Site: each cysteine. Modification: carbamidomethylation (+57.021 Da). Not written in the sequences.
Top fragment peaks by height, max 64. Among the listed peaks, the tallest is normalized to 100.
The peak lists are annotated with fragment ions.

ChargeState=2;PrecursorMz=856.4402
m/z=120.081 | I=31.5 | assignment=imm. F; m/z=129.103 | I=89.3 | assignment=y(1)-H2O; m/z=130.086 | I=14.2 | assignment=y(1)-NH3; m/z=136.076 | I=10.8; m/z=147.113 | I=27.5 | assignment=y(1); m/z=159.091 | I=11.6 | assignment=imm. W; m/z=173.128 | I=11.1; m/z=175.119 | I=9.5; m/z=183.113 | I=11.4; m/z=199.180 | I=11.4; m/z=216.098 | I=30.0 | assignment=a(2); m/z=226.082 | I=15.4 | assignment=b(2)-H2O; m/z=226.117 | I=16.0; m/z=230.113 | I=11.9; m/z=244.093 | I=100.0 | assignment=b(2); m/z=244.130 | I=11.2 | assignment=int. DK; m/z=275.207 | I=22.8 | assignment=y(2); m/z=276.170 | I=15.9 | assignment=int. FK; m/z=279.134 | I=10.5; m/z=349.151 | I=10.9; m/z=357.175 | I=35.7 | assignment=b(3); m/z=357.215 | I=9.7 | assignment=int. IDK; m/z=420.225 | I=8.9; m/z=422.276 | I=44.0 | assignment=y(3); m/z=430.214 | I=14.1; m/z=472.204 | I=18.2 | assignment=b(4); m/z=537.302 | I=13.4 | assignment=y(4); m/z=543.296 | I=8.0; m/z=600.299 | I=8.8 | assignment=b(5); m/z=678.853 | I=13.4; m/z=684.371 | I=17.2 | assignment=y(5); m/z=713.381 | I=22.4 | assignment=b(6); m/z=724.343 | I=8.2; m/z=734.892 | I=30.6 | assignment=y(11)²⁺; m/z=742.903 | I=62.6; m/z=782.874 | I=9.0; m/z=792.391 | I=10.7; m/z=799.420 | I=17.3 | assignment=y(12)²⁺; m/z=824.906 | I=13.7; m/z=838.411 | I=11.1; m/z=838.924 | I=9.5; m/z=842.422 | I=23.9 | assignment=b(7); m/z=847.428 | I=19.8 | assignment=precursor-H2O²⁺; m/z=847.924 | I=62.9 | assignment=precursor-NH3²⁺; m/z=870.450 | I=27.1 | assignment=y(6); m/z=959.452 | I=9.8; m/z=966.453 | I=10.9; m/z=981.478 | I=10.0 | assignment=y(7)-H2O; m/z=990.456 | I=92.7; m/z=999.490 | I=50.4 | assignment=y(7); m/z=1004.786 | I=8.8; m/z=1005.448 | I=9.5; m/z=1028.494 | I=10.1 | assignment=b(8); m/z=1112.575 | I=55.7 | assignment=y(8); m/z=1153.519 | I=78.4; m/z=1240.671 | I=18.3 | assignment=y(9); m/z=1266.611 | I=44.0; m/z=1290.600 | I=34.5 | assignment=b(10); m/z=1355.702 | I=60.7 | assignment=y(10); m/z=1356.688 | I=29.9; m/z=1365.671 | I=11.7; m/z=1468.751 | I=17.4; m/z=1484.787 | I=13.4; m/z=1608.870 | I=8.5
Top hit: NEIDKIEWFDFKK - 99%
PTMs: none
Elemental formula: C81H118N18O23
Calculated monoisotopic mass: 1710.8617 Da
Intensity explained: 61%
Protein match: m7GpppN-mRNA hydrolase (DCP2, P53550)
Location: 197-209
Organism: Saccharomyces cerevisiae
Precursor neutral mass: 1710.866 Da
Order not shown by the fragments: none

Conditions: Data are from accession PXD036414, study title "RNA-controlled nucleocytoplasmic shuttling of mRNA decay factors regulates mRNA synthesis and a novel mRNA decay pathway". The sample was sourced from Saccharomyces cerevisiae. The study asks how nucleocytoplasmic shuttling of the yeast mRNA decay factor Xrn1, imported by the karyopherin Kap120 through two nuclear localization sequences, controls mRNA synthesis and decay. Proteomics runs profile the interactome of FLAG-tagged Xrn1 purified from yeast. Sample conditions: treatment: anti-FLAG pull-down (bait Xrn1-FLAG); extract: SDS-PAGE in-gel tryptic digest. Digested with trypsin. Note that the data were acquired on Q Exactive with HCD fragmentation.